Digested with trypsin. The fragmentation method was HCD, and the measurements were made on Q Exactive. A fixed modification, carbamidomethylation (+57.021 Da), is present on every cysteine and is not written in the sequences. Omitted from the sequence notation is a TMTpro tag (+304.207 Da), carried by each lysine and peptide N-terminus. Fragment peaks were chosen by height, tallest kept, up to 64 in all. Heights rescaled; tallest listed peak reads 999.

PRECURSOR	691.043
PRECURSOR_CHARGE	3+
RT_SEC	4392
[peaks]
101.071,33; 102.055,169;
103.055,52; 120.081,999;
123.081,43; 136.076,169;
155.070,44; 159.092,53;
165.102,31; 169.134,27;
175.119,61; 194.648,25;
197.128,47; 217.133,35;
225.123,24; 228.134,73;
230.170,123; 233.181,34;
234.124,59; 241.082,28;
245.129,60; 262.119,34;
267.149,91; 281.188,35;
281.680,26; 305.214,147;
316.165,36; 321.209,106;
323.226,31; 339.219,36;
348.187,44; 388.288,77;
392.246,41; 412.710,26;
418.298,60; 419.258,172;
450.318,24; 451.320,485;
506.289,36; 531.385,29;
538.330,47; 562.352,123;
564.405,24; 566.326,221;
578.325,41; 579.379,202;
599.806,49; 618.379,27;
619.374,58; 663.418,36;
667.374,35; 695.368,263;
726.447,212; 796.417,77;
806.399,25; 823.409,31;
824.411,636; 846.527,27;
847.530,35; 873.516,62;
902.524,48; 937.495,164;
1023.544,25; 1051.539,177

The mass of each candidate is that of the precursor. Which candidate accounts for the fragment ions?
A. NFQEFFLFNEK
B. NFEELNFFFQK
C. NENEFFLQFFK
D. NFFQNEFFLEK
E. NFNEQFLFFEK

B
The b and y ion matches total 3 for A, 10 for B, 3 for C, 3 for D and 3 for E.

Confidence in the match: secure, 99%
Ions assigned:
| m/z | ion |
|---|---|
| 101.071 | imm(Q) |
| 102.055 | imm(E) |
| 120.081 | imm(F) |
| 228.134 | int. LN |
| 234.124 | int. NF-CO |
| 262.119 | int. NF |
| 281.680 | y2-NH3++ |
| 305.214 | whole tag |
| 419.258 | b1 |
| 451.320 | y1 |
| 538.330 | a2 |
| 562.352 | y2-NH3 |
| 566.326 | b2 |
| 579.379 | y2 |
| 667.374 | a3 |
| 695.368 | b3 |
| 726.447 | y3 |
| 796.417 | a4 |
| 806.399 | b4-H2O |
| 824.411 | b4 |
| 873.516 | y4 |
| 937.495 | b5 |
| 1023.544 | a6 |
| 1051.539 | b6 |